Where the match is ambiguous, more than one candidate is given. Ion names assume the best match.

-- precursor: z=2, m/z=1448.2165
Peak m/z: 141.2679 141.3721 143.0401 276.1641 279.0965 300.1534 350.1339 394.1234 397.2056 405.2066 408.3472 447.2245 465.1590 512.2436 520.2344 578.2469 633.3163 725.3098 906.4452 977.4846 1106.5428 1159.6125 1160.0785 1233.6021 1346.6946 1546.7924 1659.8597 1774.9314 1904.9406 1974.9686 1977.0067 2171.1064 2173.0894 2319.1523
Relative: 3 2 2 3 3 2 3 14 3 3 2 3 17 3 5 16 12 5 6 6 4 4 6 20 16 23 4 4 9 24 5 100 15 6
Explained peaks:
276.1641: y2
279.0965: b2
300.1534: internal DAL
350.1339: internal YDA
394.1234: b3
397.2056: internal PVAE
405.2066: y3
447.2245: internal DALF
465.1590: b4
520.2344: y4
578.2469: b5
633.3163: y5
725.3098: b6
906.4452: y8
977.4846: y9
1233.6021: y11
1346.6946: y12
1546.7924: y14
1659.8597: y15
1774.9314: y16
1974.9686: y18
2171.1064: y20
Rank 1: DYDALFPVAEDISLLQQASSVLDETR
Probability correct: 99%
Other contenders: none in contention
Formula: C127H199N31O46
Monoisotopic mass: 2894.4185 Da
Bond coverage: 17 of 25
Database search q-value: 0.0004
Species: Homo sapiens
Order not shown by the fragments: D1-Y2, P7-V8, A9-E10, S13-L14, S19-V21, T25-R26

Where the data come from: The origin of the sample is Homo sapiens. Proteins were cut into peptides with trypsin. Data were collected on Q Exactive. Charge deconvolution was applied to those fragments whose charge was readable.